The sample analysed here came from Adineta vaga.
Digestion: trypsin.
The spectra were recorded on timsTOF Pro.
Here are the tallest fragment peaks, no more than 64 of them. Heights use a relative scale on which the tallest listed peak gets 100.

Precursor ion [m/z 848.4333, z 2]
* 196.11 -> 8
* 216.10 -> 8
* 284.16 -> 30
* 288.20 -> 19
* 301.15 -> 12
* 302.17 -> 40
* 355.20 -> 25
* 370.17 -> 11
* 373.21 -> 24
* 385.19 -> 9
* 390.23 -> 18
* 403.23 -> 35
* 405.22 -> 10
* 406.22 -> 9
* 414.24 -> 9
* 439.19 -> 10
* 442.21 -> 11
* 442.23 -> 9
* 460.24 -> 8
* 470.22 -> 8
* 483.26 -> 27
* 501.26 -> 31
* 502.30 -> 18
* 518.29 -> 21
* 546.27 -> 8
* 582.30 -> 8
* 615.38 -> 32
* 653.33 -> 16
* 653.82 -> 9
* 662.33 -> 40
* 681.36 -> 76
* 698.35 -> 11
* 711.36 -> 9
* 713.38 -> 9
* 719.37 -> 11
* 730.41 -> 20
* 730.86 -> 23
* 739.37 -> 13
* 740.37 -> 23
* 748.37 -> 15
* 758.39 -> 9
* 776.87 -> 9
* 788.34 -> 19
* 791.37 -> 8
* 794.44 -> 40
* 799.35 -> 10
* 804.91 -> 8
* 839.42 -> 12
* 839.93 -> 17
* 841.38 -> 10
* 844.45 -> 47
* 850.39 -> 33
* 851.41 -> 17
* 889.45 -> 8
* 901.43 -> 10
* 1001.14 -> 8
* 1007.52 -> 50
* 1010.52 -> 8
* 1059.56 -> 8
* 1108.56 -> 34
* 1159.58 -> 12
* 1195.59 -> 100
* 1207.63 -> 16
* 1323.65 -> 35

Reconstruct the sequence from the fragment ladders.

The neutral mass is 1694.852 Da for the 2+ precursor at m/z 848.4333.

y ions read from the C-terminal end; the starting point is water plus a proton (19.018):
y2 288.20: +269.18 = a gap that fits L/I + R (order open)
y3 403.23: +115.03 = D
y4 502.30: +99.07 = V
y5 615.38: +113.08 = L/I
y6 730.41: +115.03 = D
y7 844.45: +114.04 = N
y8 1007.52: +163.07 = Y
y9 1108.56: +101.04 = T
y10 1195.59: +87.03 = S
y11 1323.65: +128.06 = Q
Subtracting the last y ion from MH+: 372.21 = unidentified residues

b series | from N-terminus | start H+ (1.007):
b 302.17: +301.16 = unidentified residues
b 373.21: +71.04 = A
b 501.26: +128.05 = Q

Reading, N- to C-terminus: (301.16 Da)AQSTYNDLVD(269.18 Da) (unresolved stretches are given as masses). Mass does not tell L from I, so L stands for either.

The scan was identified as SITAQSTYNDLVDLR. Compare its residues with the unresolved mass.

The gap of 301.16 is SIT, calculated 301.164.
The gap of 269.18 is LR, calculated 269.185.
Whole peptide: calculated 1694.848 Da, measured 1694.852.

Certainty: 0.99
Peak labels: 1195.59 -> y10 | 1007.52 -> y8 | 844.45 -> y7 | 302.17 -> b3 | 662.33 -> y11(2+) | 403.23 -> y3 | 1323.65 -> y11 | 1108.56 -> y9 | 615.38 -> y5 | 501.26 -> b5 | 284.16 -> b3-18 | 483.26 -> b5-18 | 355.20 -> b4-18 | 373.21 -> b4 | 730.41 -> y6 | 288.20 -> y2 | 502.30 -> y4 | 839.93 -> parent-17(2+) | 653.33 -> y11-18(2+) | 748.37 -> y13(2+) | 739.37 -> y13-18(2+) | 839.42 -> parent-18(2+) | 301.15 -> int. TAQ | 713.38 -> y6-17 | 653.82 -> y11-17(2+) | 442.23 -> int. NDLV | 546.27 -> y9-17(2+) | 216.10 -> int. QS | 804.91 -> y14(2+)